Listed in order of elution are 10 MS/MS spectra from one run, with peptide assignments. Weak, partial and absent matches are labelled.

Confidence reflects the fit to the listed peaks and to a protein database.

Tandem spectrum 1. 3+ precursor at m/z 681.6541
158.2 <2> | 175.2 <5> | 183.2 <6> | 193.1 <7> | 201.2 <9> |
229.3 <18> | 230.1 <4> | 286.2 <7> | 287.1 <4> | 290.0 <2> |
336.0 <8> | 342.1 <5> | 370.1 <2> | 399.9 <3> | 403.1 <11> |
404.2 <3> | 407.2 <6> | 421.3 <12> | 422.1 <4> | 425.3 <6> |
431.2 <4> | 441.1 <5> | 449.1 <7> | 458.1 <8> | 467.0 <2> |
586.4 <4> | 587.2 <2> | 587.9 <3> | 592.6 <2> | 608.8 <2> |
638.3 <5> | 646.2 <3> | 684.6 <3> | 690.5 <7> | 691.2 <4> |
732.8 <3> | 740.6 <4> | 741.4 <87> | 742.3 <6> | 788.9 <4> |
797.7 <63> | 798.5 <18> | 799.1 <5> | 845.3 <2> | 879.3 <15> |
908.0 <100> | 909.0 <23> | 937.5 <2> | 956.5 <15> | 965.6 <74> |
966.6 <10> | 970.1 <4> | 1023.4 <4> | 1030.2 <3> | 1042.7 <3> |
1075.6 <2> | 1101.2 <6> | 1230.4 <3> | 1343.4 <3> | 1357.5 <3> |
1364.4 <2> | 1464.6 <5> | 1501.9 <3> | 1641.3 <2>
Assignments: y1 +R (175.2) | y2 +D (290.0) | y4 +PA (458.1) | y5 +Q[Deamidated] (587.2) | y7 +EE (845.3) | y11++ (691.2) | y12++ +T (741.4) | y13++ +I (797.7) | y14++ +Y (879.3) | y15++ +G (908.0) | y16++ +D (965.6) | b2 +ID (229.3) | b3 +G (286.2) | b4 +Y (449.1) | y1-NH3 (158.2) | b4-H2O (431.2) | a2 (201.2) | a4 (421.3) | y16-H2O++ or y8-H2O (956.5)
Suggested sequence: IDGYITSYREEEQ[Deamidated]PADR, 0.85
Error: +8.6 ppm | Bond coverage: 11 of 16

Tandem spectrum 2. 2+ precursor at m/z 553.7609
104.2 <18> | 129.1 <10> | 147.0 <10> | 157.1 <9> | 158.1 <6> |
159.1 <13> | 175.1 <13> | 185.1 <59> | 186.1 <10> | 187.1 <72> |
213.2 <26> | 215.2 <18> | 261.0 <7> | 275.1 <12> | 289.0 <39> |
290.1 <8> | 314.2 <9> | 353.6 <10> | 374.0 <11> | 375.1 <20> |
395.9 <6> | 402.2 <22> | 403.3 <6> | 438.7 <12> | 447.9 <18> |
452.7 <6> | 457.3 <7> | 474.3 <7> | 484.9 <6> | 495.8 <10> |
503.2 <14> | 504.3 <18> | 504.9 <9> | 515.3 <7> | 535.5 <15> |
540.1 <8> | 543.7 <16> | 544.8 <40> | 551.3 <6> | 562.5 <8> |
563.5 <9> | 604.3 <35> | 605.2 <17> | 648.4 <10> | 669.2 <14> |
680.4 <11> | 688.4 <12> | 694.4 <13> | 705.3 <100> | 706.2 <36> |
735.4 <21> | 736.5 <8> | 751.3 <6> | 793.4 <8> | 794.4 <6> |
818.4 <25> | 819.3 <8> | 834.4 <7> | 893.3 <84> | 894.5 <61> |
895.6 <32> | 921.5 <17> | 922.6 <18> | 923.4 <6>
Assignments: y1 +R (175.1) | y3 +AE (375.1) | y5 +TQ (604.3) | y6 +T (705.3) | y7 +L (818.4) | b2 +[Formyl]-EM (289.0) | b3 +L (402.2) | y1-H2O (157.1) | a2 (261.0) | a3 (374.0) | y4 or b4 (503.2) | p-H2O++ (544.8) | b3 isotope (403.3) | y5 isotope (605.2) | y6 isotope (706.2) | y7 isotope (819.3)
Suggested sequence: [Formyl]-EMLTTQAER, 0.85
Error: -0.1 ppm | Bond coverage: 5 of 8

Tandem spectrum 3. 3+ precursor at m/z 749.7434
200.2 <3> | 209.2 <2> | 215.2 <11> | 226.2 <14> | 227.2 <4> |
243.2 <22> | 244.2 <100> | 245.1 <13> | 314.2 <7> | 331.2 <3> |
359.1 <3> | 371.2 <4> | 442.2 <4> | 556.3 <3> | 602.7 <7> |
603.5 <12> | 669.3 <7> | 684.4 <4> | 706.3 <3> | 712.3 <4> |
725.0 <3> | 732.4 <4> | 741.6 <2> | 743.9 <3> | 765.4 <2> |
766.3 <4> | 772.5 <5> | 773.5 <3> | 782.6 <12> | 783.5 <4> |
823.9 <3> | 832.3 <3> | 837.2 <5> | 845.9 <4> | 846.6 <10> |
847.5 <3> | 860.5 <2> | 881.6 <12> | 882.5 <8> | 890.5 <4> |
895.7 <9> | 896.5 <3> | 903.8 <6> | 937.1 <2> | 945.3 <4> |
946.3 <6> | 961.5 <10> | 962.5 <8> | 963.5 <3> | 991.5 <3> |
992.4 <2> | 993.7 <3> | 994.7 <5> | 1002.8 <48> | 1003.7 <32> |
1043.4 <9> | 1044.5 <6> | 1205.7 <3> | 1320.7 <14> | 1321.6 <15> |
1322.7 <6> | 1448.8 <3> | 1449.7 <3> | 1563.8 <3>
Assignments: y2 +PK (244.2) | y3 +D (359.1) | y8 (890.5) | y9 +T (991.5) | y14 (1563.8) | y14++ (782.6) | y15++ +K (846.6) | y16++ +N (903.8) | b2 +IE (243.2) | b3 +A (314.2) | b4 +Q (442.2) | b5 +N (556.3) | b6 +K (684.4) | b9 +PFD (1043.4) | b14++ (772.5) | b15++ +F (845.9) | b16++ +V (895.7) | b17++ +V (945.3) | y2-H2O (226.2) | y13-H2O (1448.8) | a2 (215.2) | b18++ or y18++ (1002.8) | p-H2O+++ (743.9) | y9 isotope (992.4) | b9 isotope (1044.5) | y13-H2O isotope (1449.7)
Suggested sequence: IEAQNKPFDAK[Methyl]TSVFVVDPK, 0.85
Error: +6.1 ppm | Bond coverage: 13 of 19

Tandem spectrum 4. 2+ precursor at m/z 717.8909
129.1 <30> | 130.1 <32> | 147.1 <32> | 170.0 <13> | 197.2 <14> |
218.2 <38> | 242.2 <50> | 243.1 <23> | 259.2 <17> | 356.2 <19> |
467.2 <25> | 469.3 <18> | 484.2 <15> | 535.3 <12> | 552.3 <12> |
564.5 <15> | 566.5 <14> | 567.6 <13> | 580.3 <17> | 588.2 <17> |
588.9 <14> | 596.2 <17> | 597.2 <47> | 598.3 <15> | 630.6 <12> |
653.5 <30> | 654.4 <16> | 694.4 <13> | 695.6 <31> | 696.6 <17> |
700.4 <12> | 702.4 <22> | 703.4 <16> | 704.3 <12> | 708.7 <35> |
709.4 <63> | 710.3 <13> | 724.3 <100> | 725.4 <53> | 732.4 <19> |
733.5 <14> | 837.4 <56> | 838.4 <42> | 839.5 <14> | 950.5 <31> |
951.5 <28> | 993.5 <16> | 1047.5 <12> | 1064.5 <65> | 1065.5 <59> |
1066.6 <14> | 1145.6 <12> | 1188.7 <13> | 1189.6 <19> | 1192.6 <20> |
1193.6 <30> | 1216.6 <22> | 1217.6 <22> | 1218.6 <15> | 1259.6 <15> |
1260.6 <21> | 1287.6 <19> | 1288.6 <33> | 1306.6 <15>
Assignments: y1 +K (147.1) | y6 (724.3) | y7 +I (837.4) | y8 +I (950.5) | y11 +SLR (1306.6) | b11 (1288.6) | y1-H2O (129.1) | y1-NH3 (130.1) | b4-H2O (467.2) | b5-H2O (580.3) | b6-NH3 (694.4) | a11 (1260.6) | y3-H2O or b6++ (356.2) | p-H2O++ (708.7) | y6 isotope (725.4)
Suggested sequence: QSLRIIAQC[Trioxidation]LNK, 0.85
Error: +0.8 ppm | Bond coverage: 5 of 11

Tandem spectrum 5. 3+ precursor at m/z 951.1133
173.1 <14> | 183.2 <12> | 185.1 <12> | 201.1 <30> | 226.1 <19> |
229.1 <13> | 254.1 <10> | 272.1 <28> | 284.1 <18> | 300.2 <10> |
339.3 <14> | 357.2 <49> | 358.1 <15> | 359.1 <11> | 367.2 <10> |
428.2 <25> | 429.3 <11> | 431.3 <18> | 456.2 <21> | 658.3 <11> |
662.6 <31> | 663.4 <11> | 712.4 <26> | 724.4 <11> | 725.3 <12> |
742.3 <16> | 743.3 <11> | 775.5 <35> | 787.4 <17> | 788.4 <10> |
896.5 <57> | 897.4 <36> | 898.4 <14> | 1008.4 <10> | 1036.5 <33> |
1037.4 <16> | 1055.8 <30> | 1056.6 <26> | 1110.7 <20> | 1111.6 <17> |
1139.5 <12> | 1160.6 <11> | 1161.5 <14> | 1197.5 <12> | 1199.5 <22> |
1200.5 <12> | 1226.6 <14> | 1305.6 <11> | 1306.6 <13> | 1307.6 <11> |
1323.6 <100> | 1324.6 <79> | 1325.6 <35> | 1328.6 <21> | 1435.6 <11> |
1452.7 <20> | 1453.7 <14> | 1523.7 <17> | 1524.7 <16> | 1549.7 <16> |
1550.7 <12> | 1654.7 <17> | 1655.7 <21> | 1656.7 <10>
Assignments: y2 +HK (284.1) | y3 +F (431.3) | y6 +PAL (712.4) | y8 +PS (896.5) | y10 +NE (1139.5) | y11 +S (1226.6) | y12 +P (1323.6) | y12++ (662.6) | y13 +E (1452.7) | y14 +A (1523.7) | y15 +M (1654.7) | y19++ (1055.8) | b2 +EA (201.1) | b3 +A (272.1) | b7 (742.3) | b11 (1197.5) | b12 +M (1328.6) | y12-H2O (1305.6) | y12-NH3 (1306.6) | y13-NH3 (1435.6) | b3-H2O (254.1) | b4-H2O (367.2) | b7-H2O (724.4) | b7-NH3 (725.3) | a2 (173.1) | a4 or y6++ (357.2) | y8 isotope (897.4) | y12-NH3 isotope (1307.6) | y12 isotope (1324.6) | y13 isotope (1453.7) | y14 isotope (1524.7) | y15 isotope (1655.7)
Suggested sequence: EAALN[Deamidated]NQPMQVMAEPSNEPSPALFHK, 0.40; alternatively EAALNNQ[Deamidated]PMQVMAEPSNEPSPALFHK, 0.35; alternatively EAALNN[Deamidated]QPMQVMAEPSNEPSPALFHK, 0.20

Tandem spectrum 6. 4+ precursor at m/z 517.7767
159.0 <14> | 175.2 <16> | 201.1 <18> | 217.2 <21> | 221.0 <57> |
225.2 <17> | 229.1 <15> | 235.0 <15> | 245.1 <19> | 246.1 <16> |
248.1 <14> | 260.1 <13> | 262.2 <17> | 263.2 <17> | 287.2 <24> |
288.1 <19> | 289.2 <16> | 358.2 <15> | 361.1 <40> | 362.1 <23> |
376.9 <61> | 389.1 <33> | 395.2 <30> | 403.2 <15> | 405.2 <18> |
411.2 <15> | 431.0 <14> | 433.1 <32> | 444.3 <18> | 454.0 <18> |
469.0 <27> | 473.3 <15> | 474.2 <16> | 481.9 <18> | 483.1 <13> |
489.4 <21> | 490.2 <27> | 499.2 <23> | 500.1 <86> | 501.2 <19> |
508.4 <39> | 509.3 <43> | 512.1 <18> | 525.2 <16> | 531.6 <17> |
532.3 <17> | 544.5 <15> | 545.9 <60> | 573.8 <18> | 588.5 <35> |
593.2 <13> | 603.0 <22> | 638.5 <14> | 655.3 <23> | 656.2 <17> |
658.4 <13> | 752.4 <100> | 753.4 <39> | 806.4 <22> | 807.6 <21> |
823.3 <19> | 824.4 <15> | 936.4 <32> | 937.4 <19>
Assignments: none
Suggested sequence: not identified

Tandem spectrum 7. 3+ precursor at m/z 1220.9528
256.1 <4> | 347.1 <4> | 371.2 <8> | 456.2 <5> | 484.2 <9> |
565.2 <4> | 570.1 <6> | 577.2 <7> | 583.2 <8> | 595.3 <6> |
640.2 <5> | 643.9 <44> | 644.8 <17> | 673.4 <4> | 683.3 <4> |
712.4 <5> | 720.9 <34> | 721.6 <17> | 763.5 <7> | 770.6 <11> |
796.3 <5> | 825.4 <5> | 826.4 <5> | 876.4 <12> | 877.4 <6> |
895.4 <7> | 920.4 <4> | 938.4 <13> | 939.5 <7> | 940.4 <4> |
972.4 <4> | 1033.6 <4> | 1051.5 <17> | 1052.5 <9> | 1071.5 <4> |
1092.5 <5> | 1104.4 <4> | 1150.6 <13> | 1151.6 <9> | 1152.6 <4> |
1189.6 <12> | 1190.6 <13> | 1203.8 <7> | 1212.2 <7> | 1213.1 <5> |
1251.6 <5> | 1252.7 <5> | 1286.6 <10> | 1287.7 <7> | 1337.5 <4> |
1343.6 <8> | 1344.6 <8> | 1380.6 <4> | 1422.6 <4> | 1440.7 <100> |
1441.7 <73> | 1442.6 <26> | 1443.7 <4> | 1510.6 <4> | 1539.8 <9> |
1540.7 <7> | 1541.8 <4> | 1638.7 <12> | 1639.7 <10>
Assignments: y3 +ATR (347.1) | y5 +TE (577.2) | y7 +SV (763.5) | y8 +L (876.4) | y10 +TD (1092.5) | y11 +P (1189.6) | y11++ (595.3) | y12 +P (1286.6) | y12++ (643.9) | y13 +G (1343.6) | y14 +P (1440.7) | y14++ (720.9) | y15 +V (1539.8) | y15++ (770.6) | b3 +PSA (256.1) | b6 +PWT (640.2) | b8 +GQ (825.4) | b9 +I (938.4) | b10 +I (1051.5) | b11 +V (1150.6) | b12 +T (1251.6) | b13 +E (1380.6) | b15 +EE (1638.7) | y14-H2O (1422.6) | b10-H2O (1033.6) | y8 isotope (877.4) | b9 isotope (939.5) | b10 isotope (1052.5) | b11 isotope (1151.6) | b12 isotope (1252.7) | y12 isotope (1287.7) | y13 isotope (1344.6) | y14 isotope (1441.7) | y15 isotope (1540.7) | b15 isotope (1639.7)
Suggested sequence: PSAPWTGQIIVTEEEPSEGIVPGPPTDLSVTEATR, 0.99
Error: +4.3 ppm | Bond coverage: 19 of 34

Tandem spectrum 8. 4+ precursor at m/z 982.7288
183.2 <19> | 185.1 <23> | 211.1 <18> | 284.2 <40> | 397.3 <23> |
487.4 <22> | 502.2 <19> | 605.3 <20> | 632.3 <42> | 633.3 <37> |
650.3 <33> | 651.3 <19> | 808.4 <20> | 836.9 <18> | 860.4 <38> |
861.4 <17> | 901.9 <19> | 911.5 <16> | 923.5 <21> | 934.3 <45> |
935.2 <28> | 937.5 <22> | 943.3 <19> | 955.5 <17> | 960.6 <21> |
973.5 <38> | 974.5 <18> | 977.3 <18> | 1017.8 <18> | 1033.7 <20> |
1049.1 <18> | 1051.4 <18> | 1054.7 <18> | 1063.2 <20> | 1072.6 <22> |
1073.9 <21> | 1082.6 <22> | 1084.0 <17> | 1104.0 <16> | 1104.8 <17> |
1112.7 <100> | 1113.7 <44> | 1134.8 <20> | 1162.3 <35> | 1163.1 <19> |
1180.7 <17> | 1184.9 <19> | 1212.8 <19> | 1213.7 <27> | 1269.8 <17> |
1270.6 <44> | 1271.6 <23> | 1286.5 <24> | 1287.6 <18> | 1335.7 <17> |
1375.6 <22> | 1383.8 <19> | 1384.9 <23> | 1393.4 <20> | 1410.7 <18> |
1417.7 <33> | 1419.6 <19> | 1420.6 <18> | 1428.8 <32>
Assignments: y2 +HK (284.2) | y3 +I (397.3) | y8 (934.3) | y11 +SQH (1286.5) | y12 +M (1417.7) | y18++ (1033.7) | y19++ +T (1084.0) | y20++ +G (1112.7) | y21++ +V (1162.3) | y22++ +T (1212.8) | y24++ +MD (1335.7) | b6 (650.3) | b8 +PI (860.4) | b9 +I (973.5) | b9++ (487.4) | b10 +V (1072.6) | b27++ (1428.8) | y25-H2O++ (1383.8) | b6-H2O (632.3) | b9-H2O (955.5) | b8 isotope (861.4) | y8 isotope (935.2) | b9 isotope (974.5) | y11 isotope (1287.6)
Suggested sequence: QTYSGIPIIVANMDTVGTFEMAAVMSQHSMFTAIHK picked at isotope +1, 0.75; alternatively QTYSGIPIIVAN[Deamidated]MDTVGTFEMAAVMSQHSMFTAIHK, 0.05

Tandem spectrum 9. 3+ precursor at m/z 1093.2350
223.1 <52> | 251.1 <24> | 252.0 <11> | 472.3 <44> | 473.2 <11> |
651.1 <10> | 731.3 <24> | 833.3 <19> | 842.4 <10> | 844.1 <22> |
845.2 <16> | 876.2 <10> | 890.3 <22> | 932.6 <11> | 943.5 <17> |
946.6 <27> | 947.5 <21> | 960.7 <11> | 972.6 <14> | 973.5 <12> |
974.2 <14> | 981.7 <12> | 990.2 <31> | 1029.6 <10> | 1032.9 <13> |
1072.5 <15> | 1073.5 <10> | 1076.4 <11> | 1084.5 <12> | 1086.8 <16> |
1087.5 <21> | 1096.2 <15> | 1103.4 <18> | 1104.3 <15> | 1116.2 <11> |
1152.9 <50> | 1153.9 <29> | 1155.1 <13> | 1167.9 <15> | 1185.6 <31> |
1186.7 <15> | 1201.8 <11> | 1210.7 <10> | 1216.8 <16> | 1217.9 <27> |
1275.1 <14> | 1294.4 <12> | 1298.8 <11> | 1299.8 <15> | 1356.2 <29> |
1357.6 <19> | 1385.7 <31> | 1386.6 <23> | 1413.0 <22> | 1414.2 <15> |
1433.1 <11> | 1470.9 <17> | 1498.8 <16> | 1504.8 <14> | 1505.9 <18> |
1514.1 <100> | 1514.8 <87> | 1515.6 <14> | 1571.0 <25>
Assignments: y4 (472.3) | y7 +SGD (731.3) | y9 +VL (943.5) | y10 +E (1072.5) | y11 +L (1185.6) | y12 +L (1298.8) | y13 +S (1385.7) | y14 +I (1498.8) | y18++ (960.7) | y20++ +RD (1096.2) | y21++ +L (1152.9) | y23++ +ED (1275.1) | y24++ +Y (1356.2) | y25++ +L (1413.0) | y27++ +SD (1514.1) | b2 +HI (251.1) | b11 (1357.6) | b14++ +GHN (833.3) | b15++ +L (890.3) | b16++ +I (946.6) | b17++ +S (990.2) | b19++ +LL (1103.4) | b20++ +E (1167.9) | y27-H2O++ (1504.8) | a2 (223.1) | y4 isotope (473.2) | y10 isotope (1073.5) | y11 isotope (1186.7)
Suggested sequence: HISDLYEDLRDGHNLISLLEVLSGDSLPR picked at isotope +1, 0.75; alternatively HISDLYEDLRDGHN[Deamidated]LISLLEVLSGDSLPR, 0.05

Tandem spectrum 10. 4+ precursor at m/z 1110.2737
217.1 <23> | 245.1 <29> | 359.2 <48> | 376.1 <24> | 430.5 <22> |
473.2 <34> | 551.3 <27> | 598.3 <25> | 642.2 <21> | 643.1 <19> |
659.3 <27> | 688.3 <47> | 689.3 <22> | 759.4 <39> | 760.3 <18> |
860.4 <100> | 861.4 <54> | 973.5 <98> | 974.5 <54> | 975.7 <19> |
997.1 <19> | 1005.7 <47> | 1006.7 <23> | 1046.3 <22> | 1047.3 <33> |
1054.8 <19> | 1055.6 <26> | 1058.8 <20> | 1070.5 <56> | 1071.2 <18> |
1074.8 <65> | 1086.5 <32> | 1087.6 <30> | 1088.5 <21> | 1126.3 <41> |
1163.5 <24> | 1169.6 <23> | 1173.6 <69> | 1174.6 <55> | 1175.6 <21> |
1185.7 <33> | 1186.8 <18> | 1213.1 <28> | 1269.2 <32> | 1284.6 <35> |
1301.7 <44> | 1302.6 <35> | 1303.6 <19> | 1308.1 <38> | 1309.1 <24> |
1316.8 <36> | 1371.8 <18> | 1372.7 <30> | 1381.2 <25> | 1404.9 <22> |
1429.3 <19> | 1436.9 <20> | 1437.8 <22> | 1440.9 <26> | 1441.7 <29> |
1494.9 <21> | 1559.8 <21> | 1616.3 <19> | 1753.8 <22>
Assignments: y4 (551.3) | y5 +H (688.3) | y6 +A (759.4) | y7 +T (860.4) | y8 +I (973.5) | y9 +L (1086.5) | y10 +S (1173.6) | y11 +Q (1301.7) | y17++ (1005.7) | y22++ (1308.1) | y27++ (1616.3) | y30+++ +EGA (1163.5) | y11-NH3 (1284.6) | b6-NH3 (598.3) | a4 (359.2) | a5 (473.2) | y5 isotope (689.3) | y6 isotope (760.3) | y7 isotope (861.4) | y8 isotope (974.5) | y10 isotope (1174.6) | y11 isotope (1302.6)
Suggested sequence: AAPFNNWM[Oxidation]EGAMEDLQDMFIVHSIEEIQSLITAHEQFK picked at isotope +2, 0.60; alternatively AAPFNNWMEGAM[Oxidation]EDLQDMFIVHSIEEIQSLITAHEQFK picked at isotope +2, 0.20; alternatively AAPFNNWMEGAMEDLQDM[Oxidation]FIVHSIEEIQSLITAHEQFK picked at isotope +2, 0.05

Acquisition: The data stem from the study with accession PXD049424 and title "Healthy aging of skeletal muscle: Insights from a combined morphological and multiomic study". The sample is from Homo sapiens. Digestion was done with trypsin. Mass spectrometer Orbitrap Fusion Lumos, fragmentation HCD. Low-resolution MS/MS; allow 0.5 m/z on fragment masses.